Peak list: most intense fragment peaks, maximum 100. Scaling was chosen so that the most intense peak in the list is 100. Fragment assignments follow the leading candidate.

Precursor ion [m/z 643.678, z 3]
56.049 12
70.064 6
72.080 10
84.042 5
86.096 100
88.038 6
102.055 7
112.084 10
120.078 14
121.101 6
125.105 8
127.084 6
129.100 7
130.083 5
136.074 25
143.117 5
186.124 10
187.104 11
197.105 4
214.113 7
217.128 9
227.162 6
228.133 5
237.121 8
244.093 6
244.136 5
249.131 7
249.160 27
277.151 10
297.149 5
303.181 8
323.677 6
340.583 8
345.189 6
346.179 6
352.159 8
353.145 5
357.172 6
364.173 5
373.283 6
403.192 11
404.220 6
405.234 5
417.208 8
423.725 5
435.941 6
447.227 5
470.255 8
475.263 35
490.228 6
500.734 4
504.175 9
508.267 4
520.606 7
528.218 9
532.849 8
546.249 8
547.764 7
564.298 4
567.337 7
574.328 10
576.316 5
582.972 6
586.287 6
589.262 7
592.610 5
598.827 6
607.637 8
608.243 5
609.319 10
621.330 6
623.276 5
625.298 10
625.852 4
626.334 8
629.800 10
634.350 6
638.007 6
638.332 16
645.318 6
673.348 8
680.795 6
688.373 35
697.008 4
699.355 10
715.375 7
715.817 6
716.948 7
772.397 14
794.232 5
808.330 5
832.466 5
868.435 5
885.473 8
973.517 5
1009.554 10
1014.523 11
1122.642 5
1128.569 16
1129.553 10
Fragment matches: 303.181 -> y2; 404.220 -> y3; 475.263 -> y4; 574.328 -> y5; 688.373 -> y6; 417.208 -> b4; 715.375 -> b7; 772.397 -> b8; 885.473 -> b9; 1014.523 -> b10; 1128.569 -> b11; 598.827 -> y11-H2O++; 638.007 -> parent-NH3+++; 228.133 -> int GLG; 70.064 -> imm P; 72.080 -> imm V; 86.096 -> imm L/I; 102.055 -> imm E; 120.078 -> imm F
Candidate: APFTQGLGLENINVATQR
Match confidence: 99%
Mods: none
Formula: C84H137N25O27
Theoretical neutral mass: 1928.0116 Da
Explained intensity: 35%
Bond coverage: 11 of 17
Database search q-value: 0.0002
Observed mass: 1928.012 Da
Residues whose order the peaks leave open: A1-T4, Q5-L7, Q17-R18

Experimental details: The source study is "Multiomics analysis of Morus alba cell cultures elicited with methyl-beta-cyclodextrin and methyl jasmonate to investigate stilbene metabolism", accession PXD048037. Material from Morus alba was analysed. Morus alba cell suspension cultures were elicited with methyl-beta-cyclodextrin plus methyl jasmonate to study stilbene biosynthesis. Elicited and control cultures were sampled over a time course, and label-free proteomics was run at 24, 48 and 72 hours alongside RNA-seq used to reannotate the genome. The sample: material: suspension culture cells; extract: total protein, phenol extraction, tryptic digest. The enzyme used for digestion was trypsin. Spectra were recorded on 6550 iFunnel Q-TOF LC/MS using CID fragmentation.